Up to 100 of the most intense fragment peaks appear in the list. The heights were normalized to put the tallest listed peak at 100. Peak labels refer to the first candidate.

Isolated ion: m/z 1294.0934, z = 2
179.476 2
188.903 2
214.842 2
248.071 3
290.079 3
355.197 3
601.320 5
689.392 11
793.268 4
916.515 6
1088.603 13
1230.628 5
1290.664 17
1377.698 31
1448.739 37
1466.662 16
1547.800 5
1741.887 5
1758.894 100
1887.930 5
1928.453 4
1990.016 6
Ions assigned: 689.39 = y6; 916.52 = y8 +NI; 1088.60 = y10 +AT; 1290.66 = y12 +SD; 1377.70 = y13 +S; 1448.74 = y14 +A; 1547.80 = y15 +V; 1758.89 = y17 +PN; 1887.93 = y18 +E; 248.07 = b2 +SC[+57.0215]; 1741.89 = y17-NH3
Ranked matches:
1) SC[+57.0215]FGM[+15.9949]TEPNVASSDATNIQSSIVR (confidence 90%)
Monoisotopic mass: 2586.1690 Da
Observed mass: 2586.172 Da

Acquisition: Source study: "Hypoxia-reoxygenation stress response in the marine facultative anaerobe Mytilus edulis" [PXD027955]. organism=Mytilus edulis. Sample details: material: digestive gland mitochondria; extract: phosphoprotein enrichment; treatment: hypoxia-reoxygenation (10 min anoxia, 15 min reoxygenation). The digest was prepared with trypsin. MS/MS acquired on Q Exactive.